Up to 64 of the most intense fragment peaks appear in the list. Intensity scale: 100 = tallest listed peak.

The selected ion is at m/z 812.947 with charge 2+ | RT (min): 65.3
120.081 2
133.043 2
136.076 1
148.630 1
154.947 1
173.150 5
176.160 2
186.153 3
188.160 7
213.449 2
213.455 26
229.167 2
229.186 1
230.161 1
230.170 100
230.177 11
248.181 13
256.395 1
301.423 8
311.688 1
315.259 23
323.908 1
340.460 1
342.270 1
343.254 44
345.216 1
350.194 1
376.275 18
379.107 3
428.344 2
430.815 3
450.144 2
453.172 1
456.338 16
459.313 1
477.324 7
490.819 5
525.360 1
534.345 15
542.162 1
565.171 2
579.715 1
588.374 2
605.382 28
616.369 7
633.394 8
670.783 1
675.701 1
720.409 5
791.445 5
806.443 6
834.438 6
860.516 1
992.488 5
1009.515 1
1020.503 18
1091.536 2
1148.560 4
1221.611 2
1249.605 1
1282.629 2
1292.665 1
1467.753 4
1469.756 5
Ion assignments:
ion	m/z
imm(C(cam))	133.043
cleaved tag	230.170
a1+	315.259
b1+	343.254
y1+	376.275
int. C(+57.02)W(+31.99)	379.107
a2+	428.344
int. C(+57.02)W(+31.99)A	450.144
b2+	456.338
y2-H2O+	459.313
y2+	477.324
y3+	534.345
int. C(+57.02)W(+31.99)AD	565.171
a3+	588.374
y4+	605.382
b3+	616.369
y5+	720.409
y6+	791.445
a4+	806.443
b4+	834.438
y7-NH3+	992.488
y7+	1009.515
b6+	1020.503
b7+	1091.536
b8+	1148.560
a9+	1221.611
b9+	1249.605
y9+	1282.629
Shortlist:
- (+229.16)-LLC(+57.02)W(+31.99)ADAGTK(+229.16) (prob. 90%)
PTMs: a TMT 6/10/11-plex tag on the N-terminus, carbamidomethylation on C3, dioxidation on W4 and a TMT 6/10/11-plex tag on K10
Formula: C66[13C]8H119N15[15N]2O21S
Bond coverage: 9 of 9
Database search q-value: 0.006
Precursor neutral mass: 1623.879 Da
Order taken from the database: none

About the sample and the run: This one is from Mus musculus. Recorded for this sample: run type: fraction series; material: hippocampus; time: 12 months of age; extract: RIPA-insoluble fraction (8 M urea, 2% SDS); tmt mix: wild type and N40K transgenic; fraction: 32. Digest: trypsin. MS2 spectra: HCD, acquired on Q Exactive HF.